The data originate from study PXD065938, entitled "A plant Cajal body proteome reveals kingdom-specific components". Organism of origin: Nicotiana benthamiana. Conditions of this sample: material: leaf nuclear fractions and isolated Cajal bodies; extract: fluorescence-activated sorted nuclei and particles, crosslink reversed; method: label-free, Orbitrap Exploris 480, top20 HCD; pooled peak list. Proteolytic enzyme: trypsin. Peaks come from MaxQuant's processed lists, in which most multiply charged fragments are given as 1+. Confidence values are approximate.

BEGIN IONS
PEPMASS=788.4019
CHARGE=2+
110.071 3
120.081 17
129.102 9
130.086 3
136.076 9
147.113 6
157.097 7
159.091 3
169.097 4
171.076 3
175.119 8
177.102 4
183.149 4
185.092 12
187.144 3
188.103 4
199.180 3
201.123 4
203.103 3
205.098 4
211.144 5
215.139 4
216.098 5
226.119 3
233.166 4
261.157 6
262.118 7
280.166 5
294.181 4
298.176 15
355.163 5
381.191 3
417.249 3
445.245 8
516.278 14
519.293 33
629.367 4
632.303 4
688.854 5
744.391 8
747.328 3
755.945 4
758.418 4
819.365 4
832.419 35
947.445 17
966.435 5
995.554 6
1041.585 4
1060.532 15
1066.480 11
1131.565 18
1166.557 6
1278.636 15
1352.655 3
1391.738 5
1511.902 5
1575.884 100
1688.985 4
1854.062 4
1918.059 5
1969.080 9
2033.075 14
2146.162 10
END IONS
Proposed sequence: SPLFALDPTDPQFK
Certainty: 90%
Mods: none; Molecular formula: C74H110N16O22; Share of listed intensity explained: 46%; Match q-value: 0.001; Measured neutral mass: 1574.789 Da; Order taken from the database: S1-P2, P8-D10, P11-Q12
Assigned peaks: {"120.081": "imm. F", "129.102": "y1-H2O", "130.086": "y1-NH3", "147.113": "y1", "157.097": "a2", "183.149": "int. PL-CO", "185.092": "b2", "211.144": "int. PL", "226.119": "int. PQ", "280.166": "b3-H2O", "294.181": "y2", "298.176": "b3", "417.249": "a4", "445.245": "b4", "516.278": "b5", "519.293": "y4", "629.367": "b6", "744.391": "b7", "832.419": "y7", "947.445": "y8", "1060.532": "y9", "1131.565": "y10", "1278.636": "y11"}